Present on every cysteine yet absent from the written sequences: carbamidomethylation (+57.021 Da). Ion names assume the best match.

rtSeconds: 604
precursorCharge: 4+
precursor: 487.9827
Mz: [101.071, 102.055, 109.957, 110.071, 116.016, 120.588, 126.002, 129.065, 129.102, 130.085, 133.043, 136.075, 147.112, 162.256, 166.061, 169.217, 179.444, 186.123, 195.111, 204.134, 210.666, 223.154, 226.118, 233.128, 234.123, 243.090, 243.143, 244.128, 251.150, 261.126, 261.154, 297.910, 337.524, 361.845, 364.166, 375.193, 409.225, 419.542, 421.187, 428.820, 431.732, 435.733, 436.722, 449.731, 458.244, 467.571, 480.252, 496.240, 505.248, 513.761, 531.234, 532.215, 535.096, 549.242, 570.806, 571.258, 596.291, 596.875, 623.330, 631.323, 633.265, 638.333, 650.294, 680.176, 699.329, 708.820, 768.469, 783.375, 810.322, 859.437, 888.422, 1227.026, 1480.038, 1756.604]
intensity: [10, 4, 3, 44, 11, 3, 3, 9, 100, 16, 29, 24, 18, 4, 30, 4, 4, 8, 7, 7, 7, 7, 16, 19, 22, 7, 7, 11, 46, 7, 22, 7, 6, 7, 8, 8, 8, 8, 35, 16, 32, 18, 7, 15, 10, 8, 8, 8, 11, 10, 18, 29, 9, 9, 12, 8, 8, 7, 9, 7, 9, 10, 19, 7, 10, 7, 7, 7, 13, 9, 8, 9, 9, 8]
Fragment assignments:
| m/z | ion |
|---|---|
| 101.071 | imm(Q) |
| 110.071 | imm(H) |
| 129.102 | y1-18 |
| 130.085 | y1-17 |
| 133.043 | imm(C(cam)) |
| 136.075 | imm(Y) |
| 147.112 | y1 |
| 223.154 | a2 |
| 243.143 | y2-18 |
| 244.128 | y2-17 |
| 251.150 | b2 |
| 261.154 | y2 |
| 421.187 | y3 |
| 467.571 | b11^3+ |
| 531.234 | y4-18 |
| 532.215 | y4-17 |
| 549.242 | y4 |
| 623.330 | b5 |
| 633.265 | y5-17 |
| 650.294 | y5 |
| 810.322 | y6 |
Leading candidate: IHTRDKPYQCTQCNK (very strong)
Modifications: only the fixed ones | Formula: C80H129N27O26S2 | Calculated monoisotopic mass: 1947.9043 Da | Precursor neutral mass: 1947.902 Da | Residues whose order the peaks leave open: I1-H2, T3-D5, K6-Q9

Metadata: Sample details: run type: standard. Peptide fragmentation: HCD. Origin: chemical peptide synthesis.